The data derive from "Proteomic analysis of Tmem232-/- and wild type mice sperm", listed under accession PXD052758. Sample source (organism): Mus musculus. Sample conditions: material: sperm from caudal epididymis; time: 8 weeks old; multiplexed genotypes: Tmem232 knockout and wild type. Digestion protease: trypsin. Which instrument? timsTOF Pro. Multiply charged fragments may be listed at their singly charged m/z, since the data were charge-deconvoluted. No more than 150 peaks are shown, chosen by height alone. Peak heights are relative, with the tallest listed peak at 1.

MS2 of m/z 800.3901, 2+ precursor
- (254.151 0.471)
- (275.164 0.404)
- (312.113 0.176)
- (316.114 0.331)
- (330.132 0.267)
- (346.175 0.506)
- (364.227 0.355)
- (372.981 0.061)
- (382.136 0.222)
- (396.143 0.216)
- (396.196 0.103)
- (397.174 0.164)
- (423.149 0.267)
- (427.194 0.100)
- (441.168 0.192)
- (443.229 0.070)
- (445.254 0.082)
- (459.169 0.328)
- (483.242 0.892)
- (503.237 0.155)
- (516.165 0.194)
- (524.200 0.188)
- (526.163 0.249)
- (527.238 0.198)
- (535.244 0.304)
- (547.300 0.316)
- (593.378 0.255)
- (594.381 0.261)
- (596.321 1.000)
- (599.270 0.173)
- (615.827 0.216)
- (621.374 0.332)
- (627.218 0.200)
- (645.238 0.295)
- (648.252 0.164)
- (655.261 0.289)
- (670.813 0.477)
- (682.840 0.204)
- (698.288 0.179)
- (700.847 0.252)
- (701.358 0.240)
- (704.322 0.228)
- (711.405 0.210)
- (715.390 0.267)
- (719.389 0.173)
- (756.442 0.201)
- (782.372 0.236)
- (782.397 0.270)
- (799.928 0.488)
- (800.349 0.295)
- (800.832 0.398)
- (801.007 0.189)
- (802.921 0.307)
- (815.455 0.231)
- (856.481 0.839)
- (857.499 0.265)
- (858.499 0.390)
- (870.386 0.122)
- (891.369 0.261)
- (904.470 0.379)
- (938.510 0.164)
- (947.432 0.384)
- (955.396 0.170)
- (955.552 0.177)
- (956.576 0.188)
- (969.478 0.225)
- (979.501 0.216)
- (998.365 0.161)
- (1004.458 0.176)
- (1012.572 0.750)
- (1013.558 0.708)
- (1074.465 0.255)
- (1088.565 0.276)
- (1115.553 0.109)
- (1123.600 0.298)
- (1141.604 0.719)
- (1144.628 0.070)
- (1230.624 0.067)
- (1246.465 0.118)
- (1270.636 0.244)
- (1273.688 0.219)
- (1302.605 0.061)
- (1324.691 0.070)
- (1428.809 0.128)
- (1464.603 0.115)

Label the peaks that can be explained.
* 316.114 = EEG internal
* 330.132 = b3+
* 441.168 = b4-H2O+
* 459.169 = b4+
* 483.242 = y4+
* 596.321 = y5+
* 627.218 = b6-H2O+
* 645.238 = b6+
* 704.322 = b13-H2O++
* 856.481 = y7+
* 891.369 = b8+
* 938.510 = y8-NH3+
* 955.552 = y8+
* 1004.458 = b9+
* 1012.572 = y9+
* 1123.600 = y10-H2O+
* 1141.604 = y10+
* 1270.636 = y11+

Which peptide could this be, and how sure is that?
EAEEEGVFILHGNR (99%)

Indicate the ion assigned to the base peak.
That's y5+ at m/z 596.321, in other words the last 5 residues (LHGNR), charge 1+.

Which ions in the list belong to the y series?
y4, y5, y7, y8, y9, y10 and y11.